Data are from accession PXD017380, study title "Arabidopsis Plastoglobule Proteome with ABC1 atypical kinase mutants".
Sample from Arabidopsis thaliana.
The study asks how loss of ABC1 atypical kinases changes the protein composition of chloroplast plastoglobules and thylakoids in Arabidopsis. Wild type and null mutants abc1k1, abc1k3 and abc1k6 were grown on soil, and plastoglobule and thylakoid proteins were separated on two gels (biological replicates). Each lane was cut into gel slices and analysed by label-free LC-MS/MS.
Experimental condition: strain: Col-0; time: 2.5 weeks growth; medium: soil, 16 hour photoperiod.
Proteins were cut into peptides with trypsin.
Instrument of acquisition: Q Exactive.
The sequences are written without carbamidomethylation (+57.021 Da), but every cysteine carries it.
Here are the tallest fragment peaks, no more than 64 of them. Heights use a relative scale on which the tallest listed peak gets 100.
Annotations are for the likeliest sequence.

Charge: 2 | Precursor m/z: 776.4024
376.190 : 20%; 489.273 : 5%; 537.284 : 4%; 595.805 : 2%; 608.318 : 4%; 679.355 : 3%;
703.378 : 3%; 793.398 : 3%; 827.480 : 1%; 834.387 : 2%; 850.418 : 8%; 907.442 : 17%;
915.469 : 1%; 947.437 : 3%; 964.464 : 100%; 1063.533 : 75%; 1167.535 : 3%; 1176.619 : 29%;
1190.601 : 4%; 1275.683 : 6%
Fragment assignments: 376.190 -> b3, 489.273 -> b4, 537.284 -> y5, 608.318 -> y6, 679.355 -> y7, 793.398 -> y8, 850.418 -> y9, 907.442 -> y10, 947.437 -> y11-NH3, 964.464 -> y11, 1063.533 -> y12, 1176.619 -> y13, 1275.683 -> y14
Peptide: EFVIVGGGNAAGYAAR (0.99)
PTMs: none; Monoisotopic mass: 1550.7841 Da; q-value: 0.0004